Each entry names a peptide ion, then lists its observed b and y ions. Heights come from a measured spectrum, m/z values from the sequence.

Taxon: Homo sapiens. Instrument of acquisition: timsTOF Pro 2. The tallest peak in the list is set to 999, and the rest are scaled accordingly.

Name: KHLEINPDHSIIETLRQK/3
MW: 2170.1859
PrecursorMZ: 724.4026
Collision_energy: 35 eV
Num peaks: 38
266.161 241 b2
379.245 224 b3
431.272 153 y3
474.251 191 b8++
508.288 165 b4
542.780 233 b9++
544.327 253 y9++
544.357 114 y4
586.296 341 b10++
612.857 459 y10++
621.372 182 b5
642.838 223 b11++
645.404 118 y5
699.380 175 b12++
718.896 166 y12++
735.415 112 b6
763.902 48 b13++
774.447 277 y6
775.918 281 y13++
814.426 191 b14++
832.460 205 y14++
832.468 163 b7
870.968 142 b15++
887.531 444 y7
896.981 371 y15++
947.495 75 b8
949.018 49 b16++
953.523 999 y16++
1000.615 357 y8
1022.053 230 y17++
1084.553 73 b9
1087.647 226 y9
1224.706 88 y10
1284.670 70 b11
1339.733 55 y11
1436.786 145 y12
1550.828 124 y13
1663.913 105 y14

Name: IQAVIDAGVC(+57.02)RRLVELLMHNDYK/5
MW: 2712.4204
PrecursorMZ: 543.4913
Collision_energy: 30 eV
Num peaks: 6
310.176 739 y2
517.260 798 y8++
539.246 415 y4
676.305 383 y5
711.404 785 b7
768.425 999 b8

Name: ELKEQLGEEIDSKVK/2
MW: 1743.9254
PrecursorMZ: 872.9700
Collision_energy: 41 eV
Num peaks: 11
461.308 780 y4
500.271 647 b4
741.414 999 b6
798.436 837 b7
818.462 771 y7
927.478 171 b8
947.504 361 y8
1004.526 304 y9
1245.668 752 y11
1284.632 447 b11
1374.711 400 y12

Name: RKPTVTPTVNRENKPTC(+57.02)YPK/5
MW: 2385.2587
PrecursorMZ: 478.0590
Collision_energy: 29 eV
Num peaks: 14
285.203 633 b2
383.184 999 y6++
441.264 62 b8++
483.304 769 b4
582.372 596 b5
646.824 763 y10++
668.307 596 y5
683.420 440 b6
690.391 391 b12++
703.846 769 y11++
765.360 608 y6
803.904 794 y13++
852.430 596 y14++
1292.642 56 y10

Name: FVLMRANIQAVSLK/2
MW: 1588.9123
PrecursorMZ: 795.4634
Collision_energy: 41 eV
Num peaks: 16
247.144 617 b2
260.197 794 y2
347.229 542 y3
446.297 697 y4
517.334 308 y5
645.393 325 y6
647.370 405 b5
872.520 348 y8
943.557 451 y9
945.534 999 b8
1073.592 514 b9
1144.630 440 b10
1230.699 114 y11
1243.698 400 b11
1330.730 257 b12
1443.814 57 b13

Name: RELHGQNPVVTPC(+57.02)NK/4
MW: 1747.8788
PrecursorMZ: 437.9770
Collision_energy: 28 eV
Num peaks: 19
261.156 232 y2
286.151 83 b2
361.191 220 b6++
399.235 236 b3
409.215 289 y7++
418.212 999 b7++
421.186 112 y3
457.742 138 y8++
466.738 318 b8++
516.273 457 b9++
518.239 499 y4
536.294 79 b4
593.315 123 b5
619.287 249 y5
718.355 145 y6
721.374 112 b6
817.424 144 y7
835.417 48 b7
1028.519 105 y9

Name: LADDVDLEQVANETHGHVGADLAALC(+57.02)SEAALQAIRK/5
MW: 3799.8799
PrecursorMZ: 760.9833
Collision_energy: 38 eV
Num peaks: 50
300.155 637 b3
303.214 315 y2
364.742 442 y6++
400.261 722 y7++
415.182 775 b4
416.298 295 y3
435.780 310 y8++
487.335 604 y4
514.251 336 b5
543.817 265 y10++
615.394 141 y5
623.832 999 y11++
629.278 575 b6
680.374 860 y12++
715.893 324 y13++
728.478 460 y6
742.362 427 b7
751.411 248 y14++
799.515 516 y7
807.953 330 y15++
865.467 312 y16++
870.552 304 y8
871.404 445 b8
922.924 203 b17++
929.496 501 y18++
972.458 144 b18++
979.030 307 y19++
999.463 259 b9
999.595 147 y9
1000.969 295 b19++
1036.488 121 b20++
1047.560 250 y20++
1076.071 262 y21++
1086.627 436 y10
1094.001 189 b21++
1098.531 304 b10
1144.600 209 y22++
1150.543 277 b22++
1186.062 242 b23++
1221.580 212 b24++
1246.657 218 y11
1278.122 495 b25++
1283.611 59 b12
1316.667 259 y25++
1352.185 195 y26++
1359.741 280 y12
1401.654 227 b27++
1430.778 189 y13
1501.816 171 y14
1530.270 239 y29++

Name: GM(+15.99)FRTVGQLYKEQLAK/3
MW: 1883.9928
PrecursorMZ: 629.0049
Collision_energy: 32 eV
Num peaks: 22
305.144 745 b5++
331.234 79 y3
440.250 904 y7++
459.293 468 y4
508.234 721 b4
588.335 999 y5
589.332 682 y10++
609.281 476 b5
649.340 753 b11++
689.390 555 y12++
708.350 801 b6
716.430 769 y6
765.371 325 b7
777.890 943 b13++
834.432 516 b14++
869.951 824 b15++
879.493 928 y7
893.430 793 b8
914.493 166 y15++
992.578 539 y8
1006.514 824 b9
1169.577 864 b10

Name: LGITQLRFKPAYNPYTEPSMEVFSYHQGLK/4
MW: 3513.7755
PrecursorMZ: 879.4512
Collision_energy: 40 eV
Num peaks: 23
539.788 719 y9++
582.336 425 y5
604.309 671 y10++
613.374 565 b11++
694.906 434 b12++
745.399 410 y6
751.928 275 b13++
761.872 560 y13++
782.488 58 b7
832.431 319 y7
881.986 236 b15++
932.509 492 b16++
958.448 420 y16++
979.500 584 y8
997.031 618 b17++
1006.975 999 y17++
1063.996 545 y18++
1089.073 367 b19++
1207.611 53 y10
1219.115 290 b21++
1268.649 540 b22++
1293.620 130 y22++
1425.683 261 y12

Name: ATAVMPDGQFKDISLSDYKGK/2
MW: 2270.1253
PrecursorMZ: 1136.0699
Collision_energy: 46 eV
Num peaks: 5
495.293 657 y4
610.320 473 y5
697.352 999 y6
1010.552 727 y9
1261.588 859 b12

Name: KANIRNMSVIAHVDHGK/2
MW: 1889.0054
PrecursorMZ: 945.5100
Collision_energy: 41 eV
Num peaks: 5
341.193 999 y3
828.451 475 b7
1127.635 622 b10
1198.672 123 b11
1434.800 704 b13

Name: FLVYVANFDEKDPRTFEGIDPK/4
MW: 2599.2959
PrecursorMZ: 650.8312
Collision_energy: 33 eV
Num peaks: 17
244.166 408 y2
261.160 243 b2
523.292 132 b4
529.298 156 y5
580.309 999 y10++
622.360 26 b5
701.870 265 y12++
766.391 213 y13++
805.409 119 y7
823.905 126 y14++
906.457 180 y8
954.460 365 y16++
989.979 276 y17++
1036.510 245 b17++
1039.513 221 y18++
1121.045 187 y19++
1159.611 113 y10

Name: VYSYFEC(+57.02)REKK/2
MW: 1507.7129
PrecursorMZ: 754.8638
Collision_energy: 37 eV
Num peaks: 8
263.139 999 b2
350.171 712 b3
720.382 652 y5
996.493 582 y7
1159.556 808 y8
1234.520 434 b9
1246.589 182 y9
1362.615 452 b10